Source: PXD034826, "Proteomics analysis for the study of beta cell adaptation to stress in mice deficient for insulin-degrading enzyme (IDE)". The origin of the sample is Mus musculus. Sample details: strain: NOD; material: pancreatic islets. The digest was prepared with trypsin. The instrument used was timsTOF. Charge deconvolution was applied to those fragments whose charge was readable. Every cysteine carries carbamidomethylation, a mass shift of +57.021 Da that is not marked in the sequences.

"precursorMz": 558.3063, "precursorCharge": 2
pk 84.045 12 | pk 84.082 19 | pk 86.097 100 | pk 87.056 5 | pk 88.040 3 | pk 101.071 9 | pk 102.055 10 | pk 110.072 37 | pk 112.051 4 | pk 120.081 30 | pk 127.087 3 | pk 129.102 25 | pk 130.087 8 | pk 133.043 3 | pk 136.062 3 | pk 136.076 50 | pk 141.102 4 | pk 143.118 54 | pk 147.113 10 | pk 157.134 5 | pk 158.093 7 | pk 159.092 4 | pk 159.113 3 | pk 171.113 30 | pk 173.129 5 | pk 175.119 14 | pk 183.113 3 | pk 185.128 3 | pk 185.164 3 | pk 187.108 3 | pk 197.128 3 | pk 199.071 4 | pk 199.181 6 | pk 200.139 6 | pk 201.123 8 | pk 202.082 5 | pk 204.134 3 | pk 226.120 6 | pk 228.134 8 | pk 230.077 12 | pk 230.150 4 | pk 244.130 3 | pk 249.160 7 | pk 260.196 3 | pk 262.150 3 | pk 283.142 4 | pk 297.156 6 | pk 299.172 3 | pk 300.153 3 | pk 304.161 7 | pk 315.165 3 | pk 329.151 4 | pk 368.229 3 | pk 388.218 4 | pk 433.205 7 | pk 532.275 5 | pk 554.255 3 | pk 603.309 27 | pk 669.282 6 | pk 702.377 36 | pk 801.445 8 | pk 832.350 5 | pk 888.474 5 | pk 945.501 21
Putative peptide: GLGSVVAVEER (99%)
PTMs: none
Theoretical neutral mass: 1114.5982 Da
Error: -0.2 ppm
Matched intensity: 54%
Cleavages seen: 9 of 10
From protein: Epididymis-specific alpha-mannosidase (Man2b2, O54782)
Precursor neutral mass: 1114.598 Da
Order not shown by the fragments: G1-L2
Ion assignments: Imm-E-H2O (84.045), Imm-L/I (86.097), Imm-E (102.055), a2+ (143.118), y1-NH3+ (158.093), int(SV-CO) (159.113), b2+ (171.113), y1+ (175.119), int(SV) (187.108), a3+ (200.139), int(GSV-H2O) (226.120), b3+ (228.134), int(GSV) (244.130), b4-H2O+ (297.156), int(AVE) (300.153), y2+ (304.161), b4+ (315.165), y3+ (433.205), y4+ (532.275), y5+ (603.309), y6+ (702.377), y7+ (801.445), y8+ (888.474), y9+ (945.501)